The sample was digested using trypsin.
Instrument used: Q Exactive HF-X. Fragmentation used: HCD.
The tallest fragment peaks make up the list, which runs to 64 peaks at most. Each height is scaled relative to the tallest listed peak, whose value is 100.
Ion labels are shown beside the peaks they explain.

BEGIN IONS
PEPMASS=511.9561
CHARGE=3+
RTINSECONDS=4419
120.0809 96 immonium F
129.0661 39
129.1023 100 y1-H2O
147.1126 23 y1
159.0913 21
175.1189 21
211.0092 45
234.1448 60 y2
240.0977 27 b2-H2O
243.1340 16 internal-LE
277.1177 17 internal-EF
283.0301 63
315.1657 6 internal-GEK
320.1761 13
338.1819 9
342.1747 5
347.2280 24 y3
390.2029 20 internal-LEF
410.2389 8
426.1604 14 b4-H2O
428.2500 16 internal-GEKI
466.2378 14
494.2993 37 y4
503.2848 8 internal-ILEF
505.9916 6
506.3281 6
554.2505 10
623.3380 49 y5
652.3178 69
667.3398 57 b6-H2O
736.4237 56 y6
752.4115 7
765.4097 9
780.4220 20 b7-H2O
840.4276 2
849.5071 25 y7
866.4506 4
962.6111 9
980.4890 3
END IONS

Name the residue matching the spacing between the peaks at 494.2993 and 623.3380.
The peaks are 129.0387 apart, matching glutamate (E) with residue mass 129.0426.

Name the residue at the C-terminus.
K (lysine).

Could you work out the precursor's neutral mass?
1532.846 Da, found by subtracting 1.00728 from the m/z and multiplying the difference by 3.

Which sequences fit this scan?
{"EQGEKIILEFLSK": 0.99}

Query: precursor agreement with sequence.
Calc. m/z 511.9556, error +1.0 ppm.

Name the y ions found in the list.
y1, y2, y3, y4, y5, y6 and y7.